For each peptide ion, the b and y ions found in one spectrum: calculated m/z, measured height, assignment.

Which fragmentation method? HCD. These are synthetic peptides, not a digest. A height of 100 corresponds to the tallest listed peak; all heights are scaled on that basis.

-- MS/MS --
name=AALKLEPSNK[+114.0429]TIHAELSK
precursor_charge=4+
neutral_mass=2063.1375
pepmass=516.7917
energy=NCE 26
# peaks
- 143.08 , 23 b2
- 147.11 , 5 y1
- 234.14 , 3 y2
- 256.17 , 3 b3
- 274.16 , 2 y5++
- 313.70 , 6 b6++
- 342.69 , 9 y6++
- 347.23 , 4 y3
- 362.22 , 7 b7++
- 380.88 , 2 y9+++
- 384.26 , 2 b4
- 399.23 , 3 y7++
- 405.74 , 3 b8++
- 418.90 , 9 y10+++
- 449.75 , 11 y8++
- 480.26 , 84 y12+++
- 497.34 , 6 b5
- 506.62 , 3 b13+++
- 547.31 , 12 y5
- 570.82 , 22 y9++
- 573.31 , 3 b15+++
- 583.83 , 2 b10++
- 603.67 , 22 y15+++
- 626.39 , 59 b6
- 627.84 , 45 y10++
- 634.35 , 4 b11++
- 640.02 , 3 b17+++
- 641.36 , 100 y16+++
- 665.04 , 42 y17+++
- 671.36 , 30 y11++
- 684.37 , 10 y6
- 719.89 , 60 y12++
- 784.41 , 4 y13++
- 810.47 , 5 b8
- 840.95 , 15 y14++
- 898.50 , 4 y8
- 924.51 , 2 b9

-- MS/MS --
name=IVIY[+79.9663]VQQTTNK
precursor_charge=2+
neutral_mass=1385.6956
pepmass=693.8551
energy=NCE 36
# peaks
- 147.11 , 14 y1
- 213.16 , 100 b2
- 261.16 , 23 y2
- 326.24 , 12 b3
- 362.20 , 23 y3
- 463.25 , 40 y4
- 569.27 , 12 b4
- 587.78 , 14 y9++
- 591.31 , 30 y5
- 668.34 , 2 b5
- 719.37 , 29 y6
- 818.44 , 60 y7
- 1061.47 , 74 y8
- 1174.55 , 43 y9
- 1273.62 , 4 y10

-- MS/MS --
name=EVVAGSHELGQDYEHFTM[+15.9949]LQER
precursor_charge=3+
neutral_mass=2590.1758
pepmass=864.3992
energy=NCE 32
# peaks
- 175.12 , 28 y1
- 229.12 , 100 b2
- 304.16 , 8 y2
- 328.19 , 30 b3
- 399.22 , 4 b4
- 432.22 , 13 y3
- 456.25 , 2 b5
- 539.26 , 30 y8++
- 543.28 , 2 b6
- 545.30 , 12 y4
- 680.34 , 9 b7
- 685.31 , 13 y10++
- 692.34 , 10 y5
- 742.83 , 4 y11++
- 793.39 , 34 y6
- 809.38 , 13 b8
- 826.37 , 8 b15++
- 835.37 , 12 y13++
- 891.91 , 11 y14++
- 922.46 , 9 b9
- 940.46 , 31 y7
- 950.43 , 2 b17++
- 956.43 , 7 y15++
- 979.48 , 4 b10
- 1024.96 , 6 y16++
- 1068.48 , 4 y17++
- 1077.51 , 13 y8
- 1080.49 , 2 b19++
- 1096.99 , 10 y18++
- 1107.54 , 4 b11
- 1182.04 , 6 y20++
- 1206.56 , 7 y9
- 1222.57 , 10 b12
- 1231.57 , 2 y21++
- 1369.62 , 5 y10
- 1385.63 , 4 b13
- 1484.65 , 4 y11
- 1514.68 , 9 b14
- 1669.73 , 3 y13
- 1782.81 , 3 y14

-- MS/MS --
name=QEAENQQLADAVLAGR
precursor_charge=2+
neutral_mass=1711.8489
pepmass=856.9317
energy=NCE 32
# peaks
- 175.12 , 12 y1
- 232.14 , 33 y2
- 258.11 , 33 b2
- 303.18 , 46 y3
- 329.15 , 20 b3
- 416.26 , 57 y4
- 458.19 , 10 b4
- 515.33 , 20 y5
- 572.23 , 10 b5
- 586.37 , 67 y6
- 700.29 , 6 b6
- 701.39 , 49 y7
- 772.43 , 100 y8
- 828.35 , 2 b7
- 885.52 , 90 y9
- 941.43 , 1 b8
- 1012.47 , 1 b9
- 1013.57 , 65 y10
- 1141.63 , 31 y11
- 1255.68 , 44 y12
- 1384.72 , 22 y13
- 1455.76 , 28 y14
- 1584.80 , 2 y15

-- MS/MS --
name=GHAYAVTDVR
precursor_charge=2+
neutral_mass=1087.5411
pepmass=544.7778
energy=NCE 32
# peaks
- 175.12 , 8 y1
- 195.09 , 88 b2
- 266.12 , 50 b3
- 274.19 , 100 y2
- 389.21 , 1 y3
- 429.19 , 6 b4
- 490.26 , 4 y4
- 500.23 , 7 b5
- 516.27 , 4 y9++
- 589.33 , 7 y5
- 599.29 , 4 b6
- 660.37 , 14 y6
- 815.37 , 3 b8
- 823.43 , 25 y7
- 894.47 , 38 y8